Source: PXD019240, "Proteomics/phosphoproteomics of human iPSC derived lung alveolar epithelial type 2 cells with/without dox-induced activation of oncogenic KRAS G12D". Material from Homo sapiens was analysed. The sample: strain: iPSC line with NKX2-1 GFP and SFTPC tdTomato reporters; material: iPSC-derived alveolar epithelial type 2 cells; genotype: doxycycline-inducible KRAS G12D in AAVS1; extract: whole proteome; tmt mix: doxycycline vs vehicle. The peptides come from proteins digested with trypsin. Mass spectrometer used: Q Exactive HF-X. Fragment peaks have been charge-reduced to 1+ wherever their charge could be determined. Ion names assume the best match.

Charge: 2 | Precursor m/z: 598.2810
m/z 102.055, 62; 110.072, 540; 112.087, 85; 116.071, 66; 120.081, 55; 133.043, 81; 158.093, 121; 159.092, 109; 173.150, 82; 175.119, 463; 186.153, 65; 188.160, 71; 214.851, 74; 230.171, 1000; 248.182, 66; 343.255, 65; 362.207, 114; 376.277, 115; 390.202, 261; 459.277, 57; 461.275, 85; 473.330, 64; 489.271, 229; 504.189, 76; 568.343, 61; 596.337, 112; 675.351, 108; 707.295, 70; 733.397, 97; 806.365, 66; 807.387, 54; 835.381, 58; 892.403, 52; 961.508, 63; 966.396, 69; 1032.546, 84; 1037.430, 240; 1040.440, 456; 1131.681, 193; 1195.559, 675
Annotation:
y1 +R	175.12
y5	707.30
y6 +V	806.37
b1 +(tmt)-C(cam)	390.20
b2 +V	489.27
b3 +W	675.35
b4 +C(cam)	835.38
b5 +G	892.40
y1-NH3	158.09
y4-NH3	504.19
a1	362.21
a2	461.28
a4	807.39
p	1195.56
Imm-E	102.06
Imm-R-NH3	112.09
Imm-C(cam)	133.04
Imm-W	159.09
tag ion	230.17
Plausible peptides:
- (tmt)-C(cam)VWC(cam)GER: high
Modifications: a TMT 6/10/11-plex tag on the N-terminus, carbamidomethylation on C1 and carbamidomethylation on C4 | Elemental formula: C47[13C]4H79N14[15N]O14S2 | Monoisotopic mass: 1194.5477 Da | Precursor error: -0.2 ppm | Bond coverage: 6 of 6 | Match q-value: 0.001 | From protein: Zinc finger protein 319 (ZNF319, Q9P2F9) | Position in protein: 544-550 | Taxon: Homo sapiens | Neutral mass: 1194.547 Da